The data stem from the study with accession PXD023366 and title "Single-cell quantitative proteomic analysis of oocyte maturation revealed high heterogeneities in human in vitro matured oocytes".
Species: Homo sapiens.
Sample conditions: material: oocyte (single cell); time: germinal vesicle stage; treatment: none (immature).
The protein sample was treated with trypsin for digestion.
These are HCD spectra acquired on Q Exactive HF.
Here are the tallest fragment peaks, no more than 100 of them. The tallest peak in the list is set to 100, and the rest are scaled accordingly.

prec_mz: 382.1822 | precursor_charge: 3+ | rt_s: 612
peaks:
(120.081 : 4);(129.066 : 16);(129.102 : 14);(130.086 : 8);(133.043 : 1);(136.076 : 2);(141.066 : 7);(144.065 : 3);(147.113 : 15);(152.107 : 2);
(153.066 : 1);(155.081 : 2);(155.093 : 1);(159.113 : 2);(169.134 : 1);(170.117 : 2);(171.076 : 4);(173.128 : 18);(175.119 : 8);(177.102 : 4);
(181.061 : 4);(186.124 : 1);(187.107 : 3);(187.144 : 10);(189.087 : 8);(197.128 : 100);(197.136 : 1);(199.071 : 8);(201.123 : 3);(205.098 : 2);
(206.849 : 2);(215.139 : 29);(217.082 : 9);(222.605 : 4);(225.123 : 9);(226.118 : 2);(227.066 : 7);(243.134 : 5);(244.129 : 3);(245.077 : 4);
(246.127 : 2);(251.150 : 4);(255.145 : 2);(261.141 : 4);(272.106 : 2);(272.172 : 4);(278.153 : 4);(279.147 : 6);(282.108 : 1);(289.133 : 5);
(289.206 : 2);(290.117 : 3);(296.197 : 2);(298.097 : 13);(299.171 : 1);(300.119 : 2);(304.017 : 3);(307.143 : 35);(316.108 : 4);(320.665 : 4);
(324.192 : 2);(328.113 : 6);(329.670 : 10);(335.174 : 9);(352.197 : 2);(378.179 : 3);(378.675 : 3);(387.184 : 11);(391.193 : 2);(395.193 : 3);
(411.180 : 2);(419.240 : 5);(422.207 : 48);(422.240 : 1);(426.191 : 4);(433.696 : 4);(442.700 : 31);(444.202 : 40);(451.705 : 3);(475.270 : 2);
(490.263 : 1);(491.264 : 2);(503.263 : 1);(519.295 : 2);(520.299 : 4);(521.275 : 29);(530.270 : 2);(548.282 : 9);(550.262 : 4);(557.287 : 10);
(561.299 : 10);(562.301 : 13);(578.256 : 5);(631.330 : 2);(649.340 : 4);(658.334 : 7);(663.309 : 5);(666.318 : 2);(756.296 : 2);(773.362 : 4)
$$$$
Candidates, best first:
1. ELEDTLHC[Carbamidomethyl]K (0.99)
Mods: carbamidomethylation on C8 | Calculated monoisotopic mass: 1143.5230 Da | Precursor error: +1.5 ppm | Explained intensity: 36% | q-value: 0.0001 | Order not fixed by the main ion series: E1-L2
Annotated peaks: y3+ (444.202) | y2+ (307.143) | y7-H2O++ (442.700) | a2+ (215.139) | y1+ (147.113) | y1-H2O+ (129.102) | y6++ (387.184) | y5++ (329.670) | y4+ (557.287) | b2-H2O+ (225.123) | y1-NH3+ (130.086) | y5+ (658.334) | y4++ (279.147) | b2+ (243.134) | y2-H2O+ (289.133) | y3++ (222.605) | y6+ (773.362) | y5-H2O++ (320.665) | y3-H2O+ (426.191) | y2-NH3+ (290.117) | y6-NH3++ (378.675) | y6-H2O++ (378.179) | y7++ (451.705) | int(TLH) (352.197) | int(LHC[Carbamidomethyl]) (411.180) | imm(C(cam)) (133.043)